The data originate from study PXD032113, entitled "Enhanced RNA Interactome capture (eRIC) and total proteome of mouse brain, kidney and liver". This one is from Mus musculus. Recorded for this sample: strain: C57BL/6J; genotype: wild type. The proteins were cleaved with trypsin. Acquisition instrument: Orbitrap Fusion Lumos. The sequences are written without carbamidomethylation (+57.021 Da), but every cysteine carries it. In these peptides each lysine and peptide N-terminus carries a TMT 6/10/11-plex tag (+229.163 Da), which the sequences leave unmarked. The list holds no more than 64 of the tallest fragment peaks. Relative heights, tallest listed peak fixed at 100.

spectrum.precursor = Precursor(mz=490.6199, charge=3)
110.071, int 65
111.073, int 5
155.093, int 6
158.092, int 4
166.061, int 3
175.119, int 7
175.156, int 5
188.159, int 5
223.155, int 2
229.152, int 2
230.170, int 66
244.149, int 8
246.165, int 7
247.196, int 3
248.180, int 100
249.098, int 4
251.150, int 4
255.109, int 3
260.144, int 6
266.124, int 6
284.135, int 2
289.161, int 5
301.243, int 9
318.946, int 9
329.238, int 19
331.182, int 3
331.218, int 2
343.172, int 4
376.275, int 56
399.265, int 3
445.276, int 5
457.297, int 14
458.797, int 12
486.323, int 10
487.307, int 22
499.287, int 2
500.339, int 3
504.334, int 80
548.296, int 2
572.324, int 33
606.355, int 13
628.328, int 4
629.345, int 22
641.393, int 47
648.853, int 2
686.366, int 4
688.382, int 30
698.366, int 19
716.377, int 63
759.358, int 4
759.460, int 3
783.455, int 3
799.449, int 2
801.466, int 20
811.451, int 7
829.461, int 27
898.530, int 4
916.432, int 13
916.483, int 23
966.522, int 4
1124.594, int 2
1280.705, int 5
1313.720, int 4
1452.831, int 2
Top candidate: VQN(+0.98)GSLHQK (tentative, 50%); alternatively VQN(+0.98)GSIHQK (tentative, 50%)
Ion assignments (first sequence): 504.334 is y2+ | 230.170 is intact tag | 110.071 is imm H | 716.377 is b5+ | 376.275 is y1+ | 641.393 is y3+ | 572.324 is b3+ | 688.382 is a5+ | 829.461 is b6+ | 629.345 is b4+ | 487.307 is y2-NH3+ | 801.466 is a6+ | 329.238 is b1+ | 698.366 is b5-H2O+ | 457.297 is b2+ | 486.323 is y2-H2O+ | 301.243 is a1+ | 811.451 is b6-H2O+ | 266.124 is int. HQ | 111.073 is imm H isotope | 898.530 is y6+ | 966.522 is b7+ | 251.150 is int. LH | 1124.594 is y8-NH3+ | 223.155 is int. LH-CO